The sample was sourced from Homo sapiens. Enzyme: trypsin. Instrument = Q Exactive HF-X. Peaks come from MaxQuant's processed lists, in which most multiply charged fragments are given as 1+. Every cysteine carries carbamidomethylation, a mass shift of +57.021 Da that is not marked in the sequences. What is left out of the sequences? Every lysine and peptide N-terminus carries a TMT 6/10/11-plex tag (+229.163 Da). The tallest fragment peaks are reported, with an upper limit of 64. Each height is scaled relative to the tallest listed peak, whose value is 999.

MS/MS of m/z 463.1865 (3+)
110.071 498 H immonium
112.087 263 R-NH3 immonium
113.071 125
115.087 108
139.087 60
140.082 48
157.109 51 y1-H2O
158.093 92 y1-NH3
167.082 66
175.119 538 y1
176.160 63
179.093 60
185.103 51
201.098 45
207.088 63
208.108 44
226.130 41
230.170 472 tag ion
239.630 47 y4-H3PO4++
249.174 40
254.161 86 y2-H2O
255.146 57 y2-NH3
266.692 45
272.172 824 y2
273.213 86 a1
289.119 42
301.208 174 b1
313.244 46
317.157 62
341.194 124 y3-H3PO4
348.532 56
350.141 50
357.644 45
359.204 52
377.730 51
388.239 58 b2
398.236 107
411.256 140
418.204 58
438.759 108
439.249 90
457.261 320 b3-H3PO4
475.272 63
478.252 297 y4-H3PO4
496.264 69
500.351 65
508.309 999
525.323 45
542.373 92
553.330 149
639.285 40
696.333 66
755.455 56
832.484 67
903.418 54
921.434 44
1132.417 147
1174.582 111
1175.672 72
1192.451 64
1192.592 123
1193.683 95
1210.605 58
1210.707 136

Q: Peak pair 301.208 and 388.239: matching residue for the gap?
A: Gap 87.031: serine (S), residue mass 87.032.

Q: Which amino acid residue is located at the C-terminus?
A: That is arginine (R).

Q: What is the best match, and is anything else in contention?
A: ASS[Phospho]PCHS[Phospho]PR
Certainty: very strong
Alternative assignments: n/a

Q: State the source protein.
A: Kinesin-like protein KIF18B (KIF18B, Q86Y91), residues 680 to 688.

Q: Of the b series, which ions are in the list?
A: b1 and b2.